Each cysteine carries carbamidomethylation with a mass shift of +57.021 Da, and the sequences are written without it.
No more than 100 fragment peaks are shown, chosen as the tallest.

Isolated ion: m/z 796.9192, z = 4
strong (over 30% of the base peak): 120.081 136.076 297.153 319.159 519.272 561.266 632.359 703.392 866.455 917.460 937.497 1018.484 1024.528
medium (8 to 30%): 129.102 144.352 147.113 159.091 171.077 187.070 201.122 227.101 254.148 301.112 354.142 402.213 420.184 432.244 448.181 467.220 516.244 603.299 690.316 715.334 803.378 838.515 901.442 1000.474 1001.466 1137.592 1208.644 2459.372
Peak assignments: imm(F) at 120.081, y(1)-H2O+ at 129.102, imm(Y) at 136.076, y(1)+ at 147.113, b(2)+ at 187.070, IS internal at 201.122, PAQ internal at 297.153, b(3)+ at 301.112, y(3)+ at 319.159, a(4)+ at 420.184, y(4)+ at 432.244, b(4)+ at 448.181, y(5)+ at 519.272, b(5)+ at 561.266, y(6)+ at 632.359, y(7)+ at 703.392, b(7)+ at 803.378, y(8)+ at 866.455, y(9)+ at 937.497, b(9)-H2O+ at 1000.474, b(9)-NH3+ at 1001.466, b(9)+ at 1018.484, y(10)+ at 1024.528, y(11)+ at 1137.592, y(12)+ at 1208.644
Sequences that fit:
1. ADNFLLENTLPAQSTFTLAISAYALSLGDK (99%)
PTMs: none
Calculated mass: 3183.6340 Da
Precursor error: +4.3 ppm
Intensity explained: 76%
Backbone bonds with an ion: 17 of 29
Protein match: Complement C5 (C5, P01031)
Protein's organism: Homo sapiens
Observed mass: 3183.648 Da
Residues the ladder does not order: A1-D2, L6-E7, N8-T9, L10-L18, G28-D29

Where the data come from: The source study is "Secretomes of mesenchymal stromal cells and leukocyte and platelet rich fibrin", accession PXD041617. The biological material was derived from Homo sapiens. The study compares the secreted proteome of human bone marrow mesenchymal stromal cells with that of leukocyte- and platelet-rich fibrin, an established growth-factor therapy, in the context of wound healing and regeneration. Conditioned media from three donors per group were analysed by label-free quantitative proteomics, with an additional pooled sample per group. Recorded for this sample: material: L-PRF conditioned medium; extract: conditioned medium, 3 kDa ultrafiltration. Cleavage enzyme: trypsin. How were the spectra acquired? On LTQ Orbitrap Elite, using HCD.